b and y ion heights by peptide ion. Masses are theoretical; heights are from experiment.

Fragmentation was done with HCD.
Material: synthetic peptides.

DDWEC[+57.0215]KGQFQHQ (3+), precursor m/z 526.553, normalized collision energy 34
[147.076,100] <y1>
[231.061,44] <b2>
[280.135,3] <y4++>
[284.135,96] <y2>
[412.194,13] <y3>
[417.140,7] <b3>
[436.722,24] <y7++>
[516.738,70] <y8++>
[546.183,3] <b4>
[559.262,36] <y4>
[581.259,47] <y9++>
[674.299,29] <y10++>
[687.321,6] <y5>
[731.812,3] <y11++>
[744.342,62] <y6>
[872.437,17] <y7>
[1032.468,8] <y8>
[1161.511,3] <y9>

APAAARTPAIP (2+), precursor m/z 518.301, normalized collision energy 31
[116.071,85] <y1>
[169.097,13] <b2>
[229.155,5] <y2>
[240.134,6] <b3>
[368.709,19] <b8++>
[404.227,24] <b9++>
[639.357,10] <b7>
[725.430,9] <y7>
[736.410,11] <b8>
[796.468,8] <y8>
[807.447,75] <b9>
[867.505,24] <y9>
[920.531,100] <b10>

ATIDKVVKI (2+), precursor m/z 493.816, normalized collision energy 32
[132.102,34] <y1>
[173.092,63] <b2>
[260.197,82] <y2>
[293.718,3] <y5++>
[351.231,12] <y6++>
[359.265,25] <y3>
[401.203,12] <b4>
[407.773,39] <y7++>
[428.269,9] <b8++>
[458.297,31] <y8++>
[529.298,15] <b5>
[586.429,29] <y5>
[628.366,65] <b6>
[701.456,100] <y6>
[727.435,56] <b7>
[814.540,66] <y7>
[855.530,7] <b8>
[915.587,11] <y8>

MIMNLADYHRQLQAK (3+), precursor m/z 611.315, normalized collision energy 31
[147.113,4] <y1>
[245.132,27] <b2>
[346.208,4] <y3>
[376.172,2] <b3>
[440.759,1] <y7++>
[459.293,2] <y4>
[490.215,2] <b4>
[522.291,11] <y8++>
[579.804,6] <y9++>
[587.351,2] <y5>
[603.299,2] <b5>
[615.323,21] <y10++>
[671.865,16] <y11++>
[728.886,38] <y12++>
[743.452,4] <y6>
[794.407,100] <y13++>
[843.416,1] <b14++>
[850.949,17] <y14++>
[880.511,5] <y7>
[1043.574,4] <y8>
[1158.601,4] <y9>
[1229.639,3] <y10>

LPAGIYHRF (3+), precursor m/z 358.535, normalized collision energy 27
[166.086,3] <y1>
[211.144,4] <b2>
[230.127,7] <y3++>
[311.658,19] <y4++>
[322.187,18] <y2>
[339.203,19] <b4>
[368.200,12] <y5++>
[396.711,44] <y6++>
[432.230,91] <y7++>
[459.246,53] <y3>
[480.756,81] <y8++>
[622.310,100] <y4>
[735.394,13] <y5>
[792.415,88] <y6>
[863.452,69] <y7>

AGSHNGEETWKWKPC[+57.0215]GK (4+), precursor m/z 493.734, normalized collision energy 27
[129.066,11] <b2>
[147.113,18] <y1>
[216.098,7] <b3>
[231.112,7] <y4++>
[327.136,7] <b7++>
[388.200,4] <y6++>
[391.657,4] <b8++>
[397.543,11] <y9+++>
[440.557,11] <y10+++>
[452.247,11] <y7++>
[461.218,25] <y4>
[467.200,4] <b5>
[540.593,7] <y13+++>
[545.287,11] <y8++>
[586.279,21] <y14+++>
[589.313,4] <y5>
[595.811,21] <y9++>
[615.290,39] <y15+++>
[634.297,100] <y16+++>
[653.264,11] <b7>
[660.332,21] <y10++>
[753.364,7] <y12++>
[775.392,7] <y6>
[810.385,11] <y13++>
[903.487,7] <y7>

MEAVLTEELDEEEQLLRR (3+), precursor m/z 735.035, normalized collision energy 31
[175.119,13] <y1>
[261.090,56] <b2>
[331.220,1] <y2>
[332.127,53] <b3>
[343.227,1] <y5++>
[431.196,8] <b4>
[472.270,3] <y7++>
[536.791,20] <y8++>
[544.280,1] <b5>
[594.304,4] <y9++>
[650.846,8] <y10++>
[685.447,2] <y5>
[715.368,12] <y11++>
[779.889,15] <y12++>
[814.489,3] <y6>
[830.413,69] <y13++>
[886.955,100] <y14++>
[936.489,38] <y15++>
[972.008,85] <y16++>
[1036.529,19] <y17++>
[1072.575,4] <y8>